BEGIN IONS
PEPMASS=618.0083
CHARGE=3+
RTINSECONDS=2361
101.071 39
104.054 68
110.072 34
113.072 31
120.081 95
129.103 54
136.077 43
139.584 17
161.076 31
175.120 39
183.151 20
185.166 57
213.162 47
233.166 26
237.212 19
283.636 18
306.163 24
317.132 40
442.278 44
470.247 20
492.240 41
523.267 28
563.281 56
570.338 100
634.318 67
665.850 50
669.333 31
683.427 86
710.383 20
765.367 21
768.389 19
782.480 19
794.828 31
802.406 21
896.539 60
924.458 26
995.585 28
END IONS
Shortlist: {"GMQAPLAGMVNVLQGPIR": 0.99}
Formula: C80H138N24O22S2; Calculated mass: 1850.9859 Da; Matched intensity: 41%; Backbone bonds with an ion: 9 of 17; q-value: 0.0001; Source protein: Large ribosomal subunit protein uL10 (rplJ, A0A8S0WWA0); Location: 140-157; Neutral mass: 1851.003 Da; Order not fixed by the main ion series: G1-Q3, A4-A7, G8-M9, G15-I17
Matched peaks: 570.338 y5 | 683.427 y6 | 104.054 immonium M | 896.539 y8 | 442.278 y4 | 317.132 b3 | 101.071 immonium Q | 175.120 y1 | 669.333 b7 | 161.076 a2 | 995.585 y9 | 470.247 int(PLAGM) | 782.480 y7

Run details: Sample species: Acididesulfobacillus acetoxydans. Experimental condition: strain: DSM 29876; material: cells; medium: anoxic basal medium with glycerol and yeast extract; time: mid-exponential phase; treatment: nitrate as electron acceptor (20 mM nitrate). The protease used was trypsin. How were the spectra acquired? On Orbitrap Exploris 480, using HCD.